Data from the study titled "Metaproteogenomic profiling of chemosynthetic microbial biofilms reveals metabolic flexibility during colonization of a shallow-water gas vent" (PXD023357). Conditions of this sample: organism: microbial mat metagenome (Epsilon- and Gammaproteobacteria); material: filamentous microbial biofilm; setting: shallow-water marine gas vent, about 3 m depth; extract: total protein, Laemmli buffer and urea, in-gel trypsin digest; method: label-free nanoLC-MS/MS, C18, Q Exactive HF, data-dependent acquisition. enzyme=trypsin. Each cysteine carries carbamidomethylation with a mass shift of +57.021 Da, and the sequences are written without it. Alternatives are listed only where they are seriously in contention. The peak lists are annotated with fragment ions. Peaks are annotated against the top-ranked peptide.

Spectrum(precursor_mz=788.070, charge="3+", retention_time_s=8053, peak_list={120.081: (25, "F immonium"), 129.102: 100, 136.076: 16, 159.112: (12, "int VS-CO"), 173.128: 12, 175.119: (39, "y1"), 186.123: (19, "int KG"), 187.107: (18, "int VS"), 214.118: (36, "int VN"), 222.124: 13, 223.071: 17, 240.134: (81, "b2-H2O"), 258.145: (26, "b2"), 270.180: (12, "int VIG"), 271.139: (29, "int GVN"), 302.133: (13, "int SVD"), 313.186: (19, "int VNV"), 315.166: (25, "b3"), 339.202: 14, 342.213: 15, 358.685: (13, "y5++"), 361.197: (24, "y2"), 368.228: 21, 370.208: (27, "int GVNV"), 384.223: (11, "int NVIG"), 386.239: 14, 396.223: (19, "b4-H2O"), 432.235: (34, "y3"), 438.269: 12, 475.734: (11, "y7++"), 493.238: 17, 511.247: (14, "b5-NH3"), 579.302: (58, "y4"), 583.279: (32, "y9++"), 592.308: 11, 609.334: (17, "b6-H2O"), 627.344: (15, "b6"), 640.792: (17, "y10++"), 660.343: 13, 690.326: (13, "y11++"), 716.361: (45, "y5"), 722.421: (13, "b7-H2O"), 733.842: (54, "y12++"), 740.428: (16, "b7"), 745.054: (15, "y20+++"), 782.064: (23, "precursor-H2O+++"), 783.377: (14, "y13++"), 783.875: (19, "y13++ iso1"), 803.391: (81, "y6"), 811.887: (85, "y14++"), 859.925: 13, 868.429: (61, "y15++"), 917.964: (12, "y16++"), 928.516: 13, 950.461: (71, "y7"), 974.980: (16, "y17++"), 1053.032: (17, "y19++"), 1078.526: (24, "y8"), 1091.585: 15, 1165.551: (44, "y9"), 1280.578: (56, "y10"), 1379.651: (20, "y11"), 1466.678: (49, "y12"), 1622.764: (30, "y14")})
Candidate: EKGVNVIGVSVDSQFSHFAWR
Assignment confidence: 99%
Mods: none
Molecular formula: C107H160N30O31
Bond coverage: 20 of 20
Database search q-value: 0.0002